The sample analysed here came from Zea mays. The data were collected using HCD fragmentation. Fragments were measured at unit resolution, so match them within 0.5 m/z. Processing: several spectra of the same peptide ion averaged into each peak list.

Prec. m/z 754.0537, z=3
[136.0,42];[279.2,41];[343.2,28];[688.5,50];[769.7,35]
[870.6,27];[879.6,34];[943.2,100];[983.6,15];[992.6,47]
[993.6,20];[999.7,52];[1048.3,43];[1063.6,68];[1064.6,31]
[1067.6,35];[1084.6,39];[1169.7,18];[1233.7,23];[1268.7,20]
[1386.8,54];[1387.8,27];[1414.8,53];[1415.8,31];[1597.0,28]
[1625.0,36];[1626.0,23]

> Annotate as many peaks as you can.
279.2  y2 +LM(ox)
879.6  y7
992.6  y8 +I
1063.6  y9 +A
1233.7  y11 +GI
343.2  b4
1084.6  b11
1268.7  b13 +IA
769.7  b15 2+ +IR
943.2  b18 2+ +PSY
1048.3  b20 2+ +PL
688.5  y12-H2O 2+
136.0  immonium Y
993.6  y8 13C
1064.6  y9 13C

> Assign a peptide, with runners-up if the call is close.
DVAGKPEGLC(cam)GIAIRPSYPLM(ox) (99%)

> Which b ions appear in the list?
b4, b11, b13, b15, b18 and b20.

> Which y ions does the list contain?
y2, y7, y8, y9 and y11.